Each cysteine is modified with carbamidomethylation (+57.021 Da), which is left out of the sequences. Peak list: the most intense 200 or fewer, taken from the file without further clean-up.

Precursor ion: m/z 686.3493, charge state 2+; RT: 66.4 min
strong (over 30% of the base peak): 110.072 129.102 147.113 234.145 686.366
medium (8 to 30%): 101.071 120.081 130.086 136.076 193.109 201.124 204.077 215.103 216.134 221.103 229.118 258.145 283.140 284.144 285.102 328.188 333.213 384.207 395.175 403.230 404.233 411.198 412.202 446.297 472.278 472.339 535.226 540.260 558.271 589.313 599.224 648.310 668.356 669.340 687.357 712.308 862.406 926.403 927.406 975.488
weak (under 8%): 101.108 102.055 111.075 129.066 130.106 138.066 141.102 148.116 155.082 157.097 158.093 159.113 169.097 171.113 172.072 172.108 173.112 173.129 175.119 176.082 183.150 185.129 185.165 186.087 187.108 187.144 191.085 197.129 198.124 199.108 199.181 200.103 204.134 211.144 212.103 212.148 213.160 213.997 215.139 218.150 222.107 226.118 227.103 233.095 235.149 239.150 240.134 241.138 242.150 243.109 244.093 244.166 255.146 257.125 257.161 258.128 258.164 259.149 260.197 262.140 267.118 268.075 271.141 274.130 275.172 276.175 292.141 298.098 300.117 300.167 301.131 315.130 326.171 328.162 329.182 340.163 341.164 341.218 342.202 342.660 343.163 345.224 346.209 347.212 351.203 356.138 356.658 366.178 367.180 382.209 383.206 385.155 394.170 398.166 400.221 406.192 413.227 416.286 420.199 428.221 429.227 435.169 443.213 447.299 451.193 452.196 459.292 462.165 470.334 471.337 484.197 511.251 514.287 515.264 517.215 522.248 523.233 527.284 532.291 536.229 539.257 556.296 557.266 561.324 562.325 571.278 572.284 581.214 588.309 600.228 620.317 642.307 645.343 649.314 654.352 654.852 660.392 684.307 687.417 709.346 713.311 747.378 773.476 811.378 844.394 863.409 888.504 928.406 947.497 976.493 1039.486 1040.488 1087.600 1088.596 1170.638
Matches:
1. HM(ox)AQDIVDLVSK (confidence 0.99)
PTMs: oxidation on M2
Chemical formula: C58H98N16O20S
Monoisotopic mass: 1370.6864 Da
Mass error: -1.7 ppm
Backbone bonds with an ion: 10 of 11
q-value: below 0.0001
Protein match: Aerobic glycerol-3-phosphate dehydrogenase (glpD, Q99UH2)
Protein's organism: Staphylococcus aureus
Order taken from the database: H1-M2
Ion assignments: 147.11 y(1); 234.15 y(2); 333.21 y(3); 446.30 y(4); 561.32 y(5); 660.39 y(6); 773.48 y(7); 888.50 y(8); 1087.60 y(10); 285.10 b(2); 356.14 b(3); 484.20 b(4); 599.22 b(5); 712.31 b(6); 356.66 b(6)++; 811.38 b(7); 406.19 b(7)++; 926.40 b(8); 1039.49 b(9); 129.10 y(1)-H2O; 130.09 y(1)-NH3; 216.13 y(2)-H2O; 1170.64 y(11)-CH4SO; 221.10 b(2)-CH4SO; 292.14 b(3)-CH4SO; 420.20 b(4)-CH4SO; 535.23 b(5)-CH4SO; 581.21 b(5)-H2O; 648.31 b(6)-CH4SO; 747.38 b(7)-CH4SO; 862.41 b(8)-CH4SO; 975.49 b(9)-CH4SO; 654.35 prec-CH4SO++; 315.13 AQD internal; 328.19 DIV internal; 443.21 DIVD internal; 462.17 M(ox)AQD internal; 101.07 imm(Q); 101.11 imm(K); 110.07 imm(H); 111.08 imm(H) 13C; 130.11 y(1)-H2O 13C; 148.12 y(1) 13C; 222.11 b(2)-CH4SO 13C; 235.15 y(2) 13C; 447.30 y(4) 13C; 536.23 b(5)-CH4SO 13C; 562.33 y(5) 13C; 600.23 b(5) 13C; 649.31 b(6)-CH4SO 13C; 654.85 prec-CH4SO++ 13C; 713.31 b(6) 13C; 863.41 b(8)-CH4SO 13C; 927.41 b(8) 13C; 928.41 b(8) 13C2; 976.49 b(9)-CH4SO 13C; 1040.49 b(9) 13C; 1088.60 y(10) 13C

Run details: The sample analysed here came from Staphylococcus aureus. enzyme=trypsin. Acquisition was done on Q Exactive HF.